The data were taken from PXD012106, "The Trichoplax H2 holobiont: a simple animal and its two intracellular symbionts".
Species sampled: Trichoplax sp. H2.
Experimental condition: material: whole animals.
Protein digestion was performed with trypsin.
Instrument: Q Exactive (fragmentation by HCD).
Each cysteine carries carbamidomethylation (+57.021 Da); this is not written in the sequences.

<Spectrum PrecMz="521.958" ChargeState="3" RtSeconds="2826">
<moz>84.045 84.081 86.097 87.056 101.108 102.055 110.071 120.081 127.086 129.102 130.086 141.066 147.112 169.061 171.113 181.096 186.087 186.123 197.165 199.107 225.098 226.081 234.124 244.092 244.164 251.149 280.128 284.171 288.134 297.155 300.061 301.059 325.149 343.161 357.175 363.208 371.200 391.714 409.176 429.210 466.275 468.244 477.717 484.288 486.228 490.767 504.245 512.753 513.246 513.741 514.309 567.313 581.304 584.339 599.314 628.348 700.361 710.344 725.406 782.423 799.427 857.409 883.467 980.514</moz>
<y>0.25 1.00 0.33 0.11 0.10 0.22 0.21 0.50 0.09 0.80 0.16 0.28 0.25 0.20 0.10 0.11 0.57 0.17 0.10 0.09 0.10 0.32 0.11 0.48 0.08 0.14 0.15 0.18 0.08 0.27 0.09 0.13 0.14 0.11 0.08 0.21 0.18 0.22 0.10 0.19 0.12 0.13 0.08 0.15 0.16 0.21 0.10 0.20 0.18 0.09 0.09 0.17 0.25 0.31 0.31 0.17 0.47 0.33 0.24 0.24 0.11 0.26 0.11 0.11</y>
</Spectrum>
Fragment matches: y1 = 147.112; y2 = 244.164; y4 = 514.309; y5 = 628.348; y6 = 725.406; y6++ = 363.208; y7 = 782.423; y7++ = 391.714; y8 = 883.467; y9 = 980.514; y9++ = 490.767; b5 = 584.339; y1-H2O = 129.102; y1-NH3 = 130.086; b4-NH3 = 468.244; b5-NH3 = 567.313; a1 = 101.108; IEN internal = 357.175; imm. E-H2O = 84.045; imm. K-NH3 = 84.081; imm. L/I = 86.097; imm. N = 87.056; imm. E = 102.055
First choice: KIENVPTGPNNRPK (prob. 99%)
Molecular formula: C67H114N22O21; Matched intensity: 41%; Protein match: Peptidyl-prolyl cis-trans isomerase (TRIADDRAFT_27270, B3RZX1); Neutral mass: 1562.852 Da
Looks chimeric with: ENVTDLSHK, charge 2, m/z 521.76; its peaks: b2 = 244.092; y2 = 284.171; b3 = 343.161; y3 = 371.200; y4 = 484.288; y5 = 599.314; y6 = 700.361; y7 = 799.427